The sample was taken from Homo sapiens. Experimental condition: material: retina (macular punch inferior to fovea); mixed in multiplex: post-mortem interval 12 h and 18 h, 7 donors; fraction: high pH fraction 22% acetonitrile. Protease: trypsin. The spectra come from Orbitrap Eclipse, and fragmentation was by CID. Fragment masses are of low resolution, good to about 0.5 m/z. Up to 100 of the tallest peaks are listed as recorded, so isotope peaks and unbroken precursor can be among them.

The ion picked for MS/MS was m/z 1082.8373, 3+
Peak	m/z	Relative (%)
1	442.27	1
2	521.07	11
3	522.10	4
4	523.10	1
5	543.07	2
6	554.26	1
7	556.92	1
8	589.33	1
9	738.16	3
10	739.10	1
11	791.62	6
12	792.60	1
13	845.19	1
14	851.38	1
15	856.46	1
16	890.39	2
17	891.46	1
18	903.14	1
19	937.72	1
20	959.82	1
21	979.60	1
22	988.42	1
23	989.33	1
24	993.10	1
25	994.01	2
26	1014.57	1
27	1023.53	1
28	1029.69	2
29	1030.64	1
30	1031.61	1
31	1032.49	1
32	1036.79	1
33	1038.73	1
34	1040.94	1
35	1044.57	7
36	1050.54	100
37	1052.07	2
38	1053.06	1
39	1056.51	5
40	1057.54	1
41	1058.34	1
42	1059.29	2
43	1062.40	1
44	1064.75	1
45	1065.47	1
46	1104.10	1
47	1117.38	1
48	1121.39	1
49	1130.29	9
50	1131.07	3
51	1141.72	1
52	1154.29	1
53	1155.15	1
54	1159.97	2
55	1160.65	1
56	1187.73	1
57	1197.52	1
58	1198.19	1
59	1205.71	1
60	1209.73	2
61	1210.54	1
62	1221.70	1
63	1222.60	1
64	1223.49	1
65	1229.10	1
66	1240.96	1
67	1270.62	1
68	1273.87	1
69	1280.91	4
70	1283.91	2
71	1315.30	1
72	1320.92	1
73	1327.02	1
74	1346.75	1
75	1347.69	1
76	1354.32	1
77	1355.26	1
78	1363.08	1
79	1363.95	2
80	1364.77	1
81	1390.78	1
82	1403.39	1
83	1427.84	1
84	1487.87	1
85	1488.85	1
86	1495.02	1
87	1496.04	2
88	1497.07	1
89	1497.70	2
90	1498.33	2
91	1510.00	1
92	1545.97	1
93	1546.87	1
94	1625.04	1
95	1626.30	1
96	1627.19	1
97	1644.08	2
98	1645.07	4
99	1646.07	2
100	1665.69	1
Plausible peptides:
  [+304.2071]-SQS[+79.9663]WDAAGWYEGPWENAESLRPLGR: 60%
  [+304.2071]-S[+79.9663]QSWDAAGWYEGPWENAESLRPLGR: 30%
Neutral mass: 3245.490 Da
Peak identities, taking the likeliest candidate: 791.62 y14(2+), 890.39 b5-98, 891.46 b5-98 M+1, 1050.54 precursor-98(3+), 1130.29 y20(2+) or b7, 1280.91 y22(2+), 1363.95 y23(2+)